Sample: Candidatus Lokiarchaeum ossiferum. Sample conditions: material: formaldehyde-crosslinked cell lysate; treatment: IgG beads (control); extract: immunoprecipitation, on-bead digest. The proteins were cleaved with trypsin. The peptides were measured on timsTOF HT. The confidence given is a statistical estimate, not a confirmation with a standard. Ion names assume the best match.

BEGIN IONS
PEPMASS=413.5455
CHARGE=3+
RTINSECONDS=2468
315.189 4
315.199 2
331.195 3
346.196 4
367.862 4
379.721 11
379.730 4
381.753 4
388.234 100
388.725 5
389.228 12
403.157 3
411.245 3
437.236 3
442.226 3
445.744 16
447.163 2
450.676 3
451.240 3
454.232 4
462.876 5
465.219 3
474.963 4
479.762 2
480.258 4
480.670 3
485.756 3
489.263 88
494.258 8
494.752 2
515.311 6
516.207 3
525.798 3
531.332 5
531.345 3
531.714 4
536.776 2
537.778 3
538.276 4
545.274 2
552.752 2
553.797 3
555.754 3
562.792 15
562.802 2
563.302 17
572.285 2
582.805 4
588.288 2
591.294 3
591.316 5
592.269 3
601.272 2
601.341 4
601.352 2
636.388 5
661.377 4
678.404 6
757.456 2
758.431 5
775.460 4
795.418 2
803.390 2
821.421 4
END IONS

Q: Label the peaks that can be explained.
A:
531.33 → y4
678.40 → y5
775.46 → y6
388.23 → y6^2
445.74 → y7^2
489.26 → y8^2
562.79 → y9^2
591.32 → y10^2
661.38 → y5-NH3
331.20 → y5-NH3^2
757.46 → y6-H2O
758.43 → y6-NH3
379.72 → y6-NH3^2
437.24 → y7-NH3^2
480.26 → y8-H2O^2
553.80 → y9-H2O^2

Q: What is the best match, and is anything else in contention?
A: GGFSDPFSLRR
Assignment confidence: 99%

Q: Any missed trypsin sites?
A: 1 missed, following R10.

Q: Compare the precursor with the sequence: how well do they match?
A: The calculated m/z is 413.5474, so the error is -4.6 ppm.

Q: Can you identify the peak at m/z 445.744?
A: The ion observed at m/z 445.744 is y7^2. It represents the last 7 residues (DPFSLRR), charge 2+.

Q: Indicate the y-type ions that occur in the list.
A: y4, y5, y6, y7, y8, y9 and y10.